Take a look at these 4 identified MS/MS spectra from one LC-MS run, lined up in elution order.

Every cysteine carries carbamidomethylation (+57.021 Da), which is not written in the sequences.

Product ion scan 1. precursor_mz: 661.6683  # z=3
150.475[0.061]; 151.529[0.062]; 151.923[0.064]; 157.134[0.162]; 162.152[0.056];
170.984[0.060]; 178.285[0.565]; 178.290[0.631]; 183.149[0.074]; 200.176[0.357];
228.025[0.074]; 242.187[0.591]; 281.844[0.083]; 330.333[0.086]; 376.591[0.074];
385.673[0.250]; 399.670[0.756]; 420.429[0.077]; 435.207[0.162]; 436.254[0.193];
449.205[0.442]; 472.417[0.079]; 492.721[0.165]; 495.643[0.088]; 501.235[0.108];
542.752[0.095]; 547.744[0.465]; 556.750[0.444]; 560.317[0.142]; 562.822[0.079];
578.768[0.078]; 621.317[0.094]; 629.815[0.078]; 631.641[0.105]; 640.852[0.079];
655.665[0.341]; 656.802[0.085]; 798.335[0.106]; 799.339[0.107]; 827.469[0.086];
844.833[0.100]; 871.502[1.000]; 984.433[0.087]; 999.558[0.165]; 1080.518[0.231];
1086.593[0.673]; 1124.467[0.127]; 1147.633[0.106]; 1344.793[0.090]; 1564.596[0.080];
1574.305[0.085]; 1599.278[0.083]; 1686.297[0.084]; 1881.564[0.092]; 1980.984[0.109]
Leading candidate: RAADSCHVSQPTLSGQIR (strong, 90%)
Annotated peaks:
150.475[0.061] (unknown); 151.529[0.062] (unknown); 151.923[0.064] (unknown); 157.134[0.162] (unknown); 162.152[0.056] (unknown);
170.984[0.060] (unknown); 178.285[0.565] (unknown); 178.290[0.631] (unknown); 183.149[0.074] (unknown); 200.176[0.357] (unknown);
228.025[0.074] (unknown); 242.187[0.591] (unknown); 281.844[0.083] (unknown); 330.333[0.086] (unknown); 376.591[0.074] (unknown);
385.673[0.250] (unknown); 399.670[0.756] (b7++); 420.429[0.077] (unknown); 435.207[0.162] (unknown); 436.254[0.193] (y8++);
449.205[0.442] (b8++); 472.417[0.079] (unknown); 492.721[0.165] (b9++); 495.643[0.088] (unknown); 501.235[0.108] (unknown);
542.752[0.095] (unknown); 547.744[0.465] (b10-H2O++); 556.750[0.444] (b10++); 560.317[0.142] (y5); 562.822[0.079] (unknown);
578.768[0.078] (unknown); 621.317[0.094] (unknown); 629.815[0.078] (unknown); 631.641[0.105] (unknown); 640.852[0.079] (unknown);
655.665[0.341] (prec-H2O+++); 656.802[0.085] (unknown); 798.335[0.106] (b7); 799.339[0.107] (b7 13C); 827.469[0.086] (unknown);
844.833[0.100] (unknown); 871.502[1.000] (y8); 984.433[0.087] (b9); 999.558[0.165] (y9); 1080.518[0.231] (unknown);
1086.593[0.673] (y10); 1124.467[0.127] (unknown); 1147.633[0.106] (unknown); 1344.793[0.090] (unknown); 1564.596[0.080] (unknown);
1574.305[0.085] (unknown); 1599.278[0.083] (unknown); 1686.297[0.084] (unknown); 1881.564[0.092] (unknown); 1980.984[0.109] (unknown)

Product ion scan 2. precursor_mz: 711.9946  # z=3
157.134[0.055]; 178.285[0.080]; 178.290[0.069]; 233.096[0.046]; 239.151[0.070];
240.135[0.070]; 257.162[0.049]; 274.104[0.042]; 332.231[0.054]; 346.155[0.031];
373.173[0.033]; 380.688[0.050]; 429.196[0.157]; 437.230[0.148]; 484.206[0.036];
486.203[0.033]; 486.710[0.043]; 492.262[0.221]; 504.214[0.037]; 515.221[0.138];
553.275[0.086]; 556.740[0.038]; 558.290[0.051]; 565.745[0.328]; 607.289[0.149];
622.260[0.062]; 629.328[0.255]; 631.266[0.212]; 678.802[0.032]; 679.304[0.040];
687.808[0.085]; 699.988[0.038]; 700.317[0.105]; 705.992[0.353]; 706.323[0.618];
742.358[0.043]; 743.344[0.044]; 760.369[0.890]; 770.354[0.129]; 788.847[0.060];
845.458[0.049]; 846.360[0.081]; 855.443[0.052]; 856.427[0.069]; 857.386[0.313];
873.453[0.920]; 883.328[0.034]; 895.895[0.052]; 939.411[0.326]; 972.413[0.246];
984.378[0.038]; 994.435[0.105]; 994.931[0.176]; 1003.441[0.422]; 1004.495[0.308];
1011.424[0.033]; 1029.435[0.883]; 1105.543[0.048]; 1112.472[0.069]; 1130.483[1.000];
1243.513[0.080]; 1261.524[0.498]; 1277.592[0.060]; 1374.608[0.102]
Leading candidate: KQSVDAMLMTGDSYDCGKK (very strong, 99%)
Annotated peaks:
157.134[0.055] (unknown); 178.285[0.080] (unknown); 178.290[0.069] (unknown); 233.096[0.046] (int. MT); 239.151[0.070] (b2-H2O);
240.135[0.070] (b2-NH3); 257.162[0.049] (b2); 274.104[0.042] (int. TGD); 332.231[0.054] (y3); 346.155[0.031] (int. CGK);
373.173[0.033] (int. SVDA); 380.688[0.050] (b7++); 429.196[0.157] (y7++); 437.230[0.148] (b8++); 484.206[0.036] (unknown);
486.203[0.033] (unknown); 486.710[0.043] (y8++); 492.262[0.221] (y4); 504.214[0.037] (unknown); 515.221[0.138] (y9++);
553.275[0.086] (b10++); 556.740[0.038] (y10-H2O++); 558.290[0.051] (b5); 565.745[0.328] (y10++); 607.289[0.149] (y5);
622.260[0.062] (y11-H2O++); 629.328[0.255] (b6); 631.266[0.212] (y11++); 678.802[0.032] (y12-H2O++); 679.304[0.040] (y12-H2O++ 13C);
687.808[0.085] (y12++); 699.988[0.038] (unknown); 700.317[0.105] (unknown); 705.992[0.353] (prec-H2O+++); 706.323[0.618] (prec-NH3+++);
742.358[0.043] (b7-H2O); 743.344[0.044] (b7-NH3); 760.369[0.890] (b7); 770.354[0.129] (y6); 788.847[0.060] (y14++);
845.458[0.049] (a8); 846.360[0.081] (y15++); 855.443[0.052] (b8-H2O); 856.427[0.069] (b8-NH3); 857.386[0.313] (y7);
873.453[0.920] (b8); 883.328[0.034] (unknown); 895.895[0.052] (y16++); 939.411[0.326] (y17++); 972.413[0.246] (y8);
984.378[0.038] (unknown); 994.435[0.105] (b18++); 994.931[0.176] (y18-NH3++); 1003.441[0.422] (y18++); 1004.495[0.308] (b9);
1011.424[0.033] (y9-H2O); 1029.435[0.883] (y9); 1105.543[0.048] (b10); 1112.472[0.069] (y10-H2O); 1130.483[1.000] (y10);
1243.513[0.080] (y11-H2O); 1261.524[0.498] (y11); 1277.592[0.060] (b12); 1374.608[0.102] (y12)

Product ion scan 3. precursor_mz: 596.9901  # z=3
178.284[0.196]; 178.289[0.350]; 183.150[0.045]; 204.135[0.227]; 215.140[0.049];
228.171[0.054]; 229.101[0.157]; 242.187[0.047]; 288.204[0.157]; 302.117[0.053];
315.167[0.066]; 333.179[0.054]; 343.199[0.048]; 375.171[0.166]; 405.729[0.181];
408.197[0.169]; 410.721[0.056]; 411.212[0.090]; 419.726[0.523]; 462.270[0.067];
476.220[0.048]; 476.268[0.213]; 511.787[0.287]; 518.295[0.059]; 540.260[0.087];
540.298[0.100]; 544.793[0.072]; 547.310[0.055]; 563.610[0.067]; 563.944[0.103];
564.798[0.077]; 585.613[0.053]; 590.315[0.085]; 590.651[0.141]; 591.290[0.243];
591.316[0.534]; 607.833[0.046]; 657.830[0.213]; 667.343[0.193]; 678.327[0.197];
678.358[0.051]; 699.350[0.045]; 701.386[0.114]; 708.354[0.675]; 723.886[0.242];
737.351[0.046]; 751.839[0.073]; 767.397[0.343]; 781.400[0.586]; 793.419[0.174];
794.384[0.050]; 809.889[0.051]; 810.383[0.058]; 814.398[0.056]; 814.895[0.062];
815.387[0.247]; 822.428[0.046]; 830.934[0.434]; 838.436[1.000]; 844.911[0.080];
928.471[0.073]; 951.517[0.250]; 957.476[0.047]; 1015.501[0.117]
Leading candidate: KVDIGTSHIAGYTLEGK (very strong, 99%)
Annotated peaks:
178.284[0.196] (unknown); 178.289[0.350] (unknown); 183.150[0.045] (unknown); 204.135[0.227] (y2); 215.140[0.049] (int. TL);
228.171[0.054] (b2); 229.101[0.157] (unknown); 242.187[0.047] (unknown); 288.204[0.157] (unknown); 302.117[0.053] (unknown);
315.167[0.066] (y3-H2O); 333.179[0.054] (y3); 343.199[0.048] (b3); 375.171[0.166] (unknown); 405.729[0.181] (unknown);
408.197[0.169] (unknown); 410.721[0.056] (b8-H2O++); 411.212[0.090] (b8-NH3++); 419.726[0.523] (b8++); 462.270[0.067] (unknown);
476.220[0.048] (unknown); 476.268[0.213] (b9++); 511.787[0.287] (b10++); 518.295[0.059] (unknown); 540.260[0.087] (unknown);
540.298[0.100] (b11++); 544.793[0.072] (y10++); 547.310[0.055] (y5); 563.610[0.067] (unknown); 563.944[0.103] (unknown);
564.798[0.077] (unknown); 585.613[0.053] (unknown); 590.315[0.085] (unknown); 590.651[0.141] (unknown); 591.290[0.243] (unknown);
591.316[0.534] (prec-NH3+++); 607.833[0.046] (unknown); 657.830[0.213] (unknown); 667.343[0.193] (y13++); 678.327[0.197] (unknown);
678.358[0.051] (unknown); 699.350[0.045] (unknown); 701.386[0.114] (b7); 708.354[0.675] (unknown); 723.886[0.242] (y14++);
737.351[0.046] (unknown); 751.839[0.073] (unknown); 767.397[0.343] (y7); 781.400[0.586] (y15++); 793.419[0.174] (b15++);
794.384[0.050] (unknown); 809.889[0.051] (unknown); 810.383[0.058] (unknown); 814.398[0.056] (unknown); 814.895[0.062] (unknown);
815.387[0.247] (unknown); 822.428[0.046] (y16-NH3++); 830.934[0.434] (y16++); 838.436[1.000] (unknown); 844.911[0.080] (unknown);
928.471[0.073] (unknown); 951.517[0.250] (unknown); 957.476[0.047] (unknown); 1015.501[0.117] (unknown)

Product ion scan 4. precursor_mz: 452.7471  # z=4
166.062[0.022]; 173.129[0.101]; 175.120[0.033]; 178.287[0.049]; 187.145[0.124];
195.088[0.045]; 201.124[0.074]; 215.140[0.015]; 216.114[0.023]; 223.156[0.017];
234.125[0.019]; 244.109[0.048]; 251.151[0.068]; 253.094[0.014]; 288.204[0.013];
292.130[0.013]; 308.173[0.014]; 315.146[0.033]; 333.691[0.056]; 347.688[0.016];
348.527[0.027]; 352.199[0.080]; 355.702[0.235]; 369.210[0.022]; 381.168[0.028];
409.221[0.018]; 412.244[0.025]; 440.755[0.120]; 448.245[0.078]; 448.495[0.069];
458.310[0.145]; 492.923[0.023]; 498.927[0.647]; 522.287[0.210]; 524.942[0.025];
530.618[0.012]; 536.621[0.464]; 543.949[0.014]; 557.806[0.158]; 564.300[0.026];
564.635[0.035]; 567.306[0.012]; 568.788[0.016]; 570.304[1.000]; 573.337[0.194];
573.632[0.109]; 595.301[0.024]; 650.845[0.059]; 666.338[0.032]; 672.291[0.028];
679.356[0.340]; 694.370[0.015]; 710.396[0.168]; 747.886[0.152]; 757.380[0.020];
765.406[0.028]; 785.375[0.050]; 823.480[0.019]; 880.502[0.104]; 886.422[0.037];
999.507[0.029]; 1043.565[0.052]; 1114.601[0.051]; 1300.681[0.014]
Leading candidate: VTIHGWAYGIHDGLLR (very strong, 99%)
Annotated peaks:
166.062[0.022] (unknown); 173.129[0.101] (a2); 175.120[0.033] (y1); 178.287[0.049] (unknown); 187.145[0.124] (int. TI-CO);
195.088[0.045] (int. HG); 201.124[0.074] (b2); 215.140[0.015] (int. TI); 216.114[0.023] (int. GW-CO); 223.156[0.017] (int. IH-CO);
234.125[0.019] (unknown); 244.109[0.048] (int. GW); 251.151[0.068] (int. IH); 253.094[0.014] (int. HD); 288.204[0.013] (y2);
292.130[0.013] (int. AYG); 308.173[0.014] (int. IHG); 315.146[0.033] (int. GWA); 333.691[0.056] (unknown); 347.688[0.016] (b6++);
348.527[0.027] (y9+++); 352.199[0.080] (int. TIH); 355.702[0.235] (y6++); 369.210[0.022] (unknown); 381.168[0.028] (int. HGW);
409.221[0.018] (int. TIHG); 412.244[0.025] (y7++); 440.755[0.120] (y8++); 448.245[0.078] (prec-H2O++++); 448.495[0.069] (prec-H2O++++ 13C);
458.310[0.145] (y4); 492.923[0.023] (unknown); 498.927[0.647] (y13+++); 522.287[0.210] (y9++); 524.942[0.025] (unknown);
530.618[0.012] (unknown); 536.621[0.464] (y14+++); 543.949[0.014] (unknown); 557.806[0.158] (y10++); 564.300[0.026] (unknown);
564.635[0.035] (unknown); 567.306[0.012] (unknown); 568.788[0.016] (unknown); 570.304[1.000] (y15+++); 573.337[0.194] (y5);
573.632[0.109] (unknown); 595.301[0.024] (unknown); 650.845[0.059] (y11++); 666.338[0.032] (unknown); 672.291[0.028] (unknown);
679.356[0.340] (y12++); 694.370[0.015] (b6); 710.396[0.168] (y6); 747.886[0.152] (y13++); 757.380[0.020] (unknown);
765.406[0.028] (b7); 785.375[0.050] (unknown); 823.480[0.019] (y7); 880.502[0.104] (y8); 886.422[0.037] (unknown);
999.507[0.029] (unknown); 1043.565[0.052] (y9); 1114.601[0.051] (y10); 1300.681[0.014] (y11)

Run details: Species of origin: Escherichia coli. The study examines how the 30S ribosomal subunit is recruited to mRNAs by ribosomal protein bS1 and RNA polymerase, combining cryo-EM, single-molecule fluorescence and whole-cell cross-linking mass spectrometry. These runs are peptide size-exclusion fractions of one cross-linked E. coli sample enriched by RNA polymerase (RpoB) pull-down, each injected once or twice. Experimental condition: fraction: peptide SEC fraction 10. The peptides result from digestion with trypsin. Acquisition: HCD on Orbitrap Fusion Lumos.